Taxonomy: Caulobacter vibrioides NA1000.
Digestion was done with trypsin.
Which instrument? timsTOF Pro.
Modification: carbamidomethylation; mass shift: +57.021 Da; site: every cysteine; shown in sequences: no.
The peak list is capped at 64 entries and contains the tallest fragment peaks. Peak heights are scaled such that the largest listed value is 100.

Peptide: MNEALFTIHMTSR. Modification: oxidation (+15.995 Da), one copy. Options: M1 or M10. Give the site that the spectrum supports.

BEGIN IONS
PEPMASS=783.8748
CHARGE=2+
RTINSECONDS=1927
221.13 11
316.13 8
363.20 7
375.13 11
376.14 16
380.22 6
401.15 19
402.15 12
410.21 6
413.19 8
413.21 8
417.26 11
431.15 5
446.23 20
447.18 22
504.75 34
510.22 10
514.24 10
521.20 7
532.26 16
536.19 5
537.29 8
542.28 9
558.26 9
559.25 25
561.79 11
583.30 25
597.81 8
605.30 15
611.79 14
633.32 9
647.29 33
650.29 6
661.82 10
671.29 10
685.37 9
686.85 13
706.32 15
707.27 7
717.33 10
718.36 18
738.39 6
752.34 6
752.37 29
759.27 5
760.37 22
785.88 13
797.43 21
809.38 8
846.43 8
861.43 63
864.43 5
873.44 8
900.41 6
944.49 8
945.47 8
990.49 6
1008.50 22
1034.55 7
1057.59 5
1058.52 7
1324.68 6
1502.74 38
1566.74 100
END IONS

For y8 2+ at 504.75, y5 at 647.29 and y7 at 861.43, M10 gives a match and placement on M1 gives none. The modified residue is M10: MNEALFTIHM(ox)TSR.

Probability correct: 0.99
Fragment ions: 1566.74: p, 861.43: y7, 504.75: y8 2+, 647.29: y5, 559.25: b5, 760.37: y6, 1008.50: y8, 797.43: y7-CH4SO, 446.23: y4-CH4SO, 718.36: y12 2+, 706.32: b6, 375.13: b3, 944.49: y8-CH4SO, 363.20: y3, 990.49: y8-H2O